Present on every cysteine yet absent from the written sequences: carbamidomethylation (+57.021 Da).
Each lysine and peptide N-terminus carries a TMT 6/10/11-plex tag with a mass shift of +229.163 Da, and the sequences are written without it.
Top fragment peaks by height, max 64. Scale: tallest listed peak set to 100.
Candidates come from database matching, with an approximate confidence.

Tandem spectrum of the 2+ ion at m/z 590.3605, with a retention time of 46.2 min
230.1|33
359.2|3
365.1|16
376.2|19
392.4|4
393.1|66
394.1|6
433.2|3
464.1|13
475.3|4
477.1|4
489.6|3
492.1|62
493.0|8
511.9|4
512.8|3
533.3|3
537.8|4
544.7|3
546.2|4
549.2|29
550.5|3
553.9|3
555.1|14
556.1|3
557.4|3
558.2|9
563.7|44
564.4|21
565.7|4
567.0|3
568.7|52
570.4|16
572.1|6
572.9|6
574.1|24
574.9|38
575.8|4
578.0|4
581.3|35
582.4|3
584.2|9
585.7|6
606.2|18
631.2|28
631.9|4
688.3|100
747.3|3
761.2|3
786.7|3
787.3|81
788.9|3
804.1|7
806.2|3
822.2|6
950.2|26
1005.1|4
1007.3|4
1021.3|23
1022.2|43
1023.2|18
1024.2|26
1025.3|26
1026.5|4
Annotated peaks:
359.2 → y1-NH3
365.1 → a1
376.2 → y1
393.1 → b1
464.1 → a2
477.1 → y2
492.1 → b2
493.0 → b2 isotope
549.2 → b3
574.1 → y3
581.3 → precursor-H2O++
606.2 → b4
631.2 → y4
688.3 → y5
787.3 → y6
Ranked matches:
#1 YVGGPTK: 99%
Modified residues: only the fixed ones; Precursor mass error: -0.0 ppm; From protein: Tripeptidyl-peptidase 1 (Tpp1, O89023); Position in protein: 141-147; Protein's organism: Mus musculus; Measured neutral mass: 1178.706 Da

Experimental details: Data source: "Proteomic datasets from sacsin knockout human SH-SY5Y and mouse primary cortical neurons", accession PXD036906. The sample was prepared from Mus musculus. Proteins were digested with trypsin. Fragmentation type: CID. Fragments were measured at unit resolution, so match them within 0.5 m/z.